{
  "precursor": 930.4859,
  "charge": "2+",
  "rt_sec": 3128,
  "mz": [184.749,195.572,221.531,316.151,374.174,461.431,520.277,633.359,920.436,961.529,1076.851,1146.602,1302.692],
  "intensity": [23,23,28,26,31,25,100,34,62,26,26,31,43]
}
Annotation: b3 (316.151) | int(PFE) (374.174) | y4 (520.277) | y5 (633.359) | y8 (920.436) | y10 (1146.602) | y12 (1302.692)
Suggested sequence: TVDELGVLIGDDLPFEK (highly likely, 90%)
PTMs: none; Elemental formula: C84H134N18O29; Theoretical neutral mass: 1858.9564 Da; Error: +0.4 ppm; Bond coverage: 6 of 16; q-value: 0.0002; Protein's organism: Chlorobaculum tepidum; Measured neutral mass: 1858.957 Da

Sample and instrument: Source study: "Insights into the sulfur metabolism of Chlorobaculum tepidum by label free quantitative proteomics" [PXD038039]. Species sampled: Chlorobaculum tepidum TLS. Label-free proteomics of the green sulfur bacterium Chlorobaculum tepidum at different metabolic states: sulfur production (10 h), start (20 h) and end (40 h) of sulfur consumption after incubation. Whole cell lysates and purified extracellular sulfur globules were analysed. Lysis in S-TRAP buffer, TCEP/IAA, S-TRAP digestion, C18 desalting; nanoLC (C18, 45 min gradient for globules, 180 min for cells) on Orbitrap Fusion Lumos, DDA, HCD. Conditions of this sample: material: extracellular sulfur globules; time: 40 hours post incubation. Peptides were produced with trypsin as the protease. Dissociation method: HCD.